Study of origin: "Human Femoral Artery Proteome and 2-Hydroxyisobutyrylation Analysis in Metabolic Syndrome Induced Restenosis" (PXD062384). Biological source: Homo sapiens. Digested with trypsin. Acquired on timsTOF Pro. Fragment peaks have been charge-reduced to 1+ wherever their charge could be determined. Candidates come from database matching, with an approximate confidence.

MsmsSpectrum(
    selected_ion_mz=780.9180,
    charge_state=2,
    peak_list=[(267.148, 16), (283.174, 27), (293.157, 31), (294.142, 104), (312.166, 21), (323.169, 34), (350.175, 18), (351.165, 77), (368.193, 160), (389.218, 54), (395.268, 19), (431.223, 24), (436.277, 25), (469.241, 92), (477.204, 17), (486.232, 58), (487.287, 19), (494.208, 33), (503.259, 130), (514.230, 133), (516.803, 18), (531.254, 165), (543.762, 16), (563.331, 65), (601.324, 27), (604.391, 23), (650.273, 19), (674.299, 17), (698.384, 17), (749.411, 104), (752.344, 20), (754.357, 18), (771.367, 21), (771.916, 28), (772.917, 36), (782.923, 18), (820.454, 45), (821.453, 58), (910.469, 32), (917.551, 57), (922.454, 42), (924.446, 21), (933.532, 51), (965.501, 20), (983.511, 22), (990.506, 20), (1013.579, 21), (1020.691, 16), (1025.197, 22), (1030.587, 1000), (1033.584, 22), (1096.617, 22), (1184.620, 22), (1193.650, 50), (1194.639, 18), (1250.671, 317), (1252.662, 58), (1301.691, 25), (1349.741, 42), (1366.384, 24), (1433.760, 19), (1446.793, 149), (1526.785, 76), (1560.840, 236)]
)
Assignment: NPVGYPLAWQFLR
Reliability: confident
Also possible: -
Theoretical neutral mass: 1559.8249 Da
Error: -2.2 ppm
Intensity explained: 70%
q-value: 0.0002
Protein: Endoplasmic reticulum aminopeptidase 1 (ERAP1, Q9NZ08)
Location: 842-854
Observed mass: 1559.821 Da
Fragment matches:
a3: 283.174
b3-NH3: 294.142
b4-NH3: 351.165
b4: 368.193
QFL internal: 389.218
a5: 503.259
b5-NH3: 514.230
b5: 531.254
y4: 563.331
y5: 749.411
prec-H2O^2: 771.916
y6: 820.454
y7: 933.532
y8: 1030.587
y9: 1193.650
y10: 1250.671
y11: 1349.741
y12: 1446.793
prec: 1560.840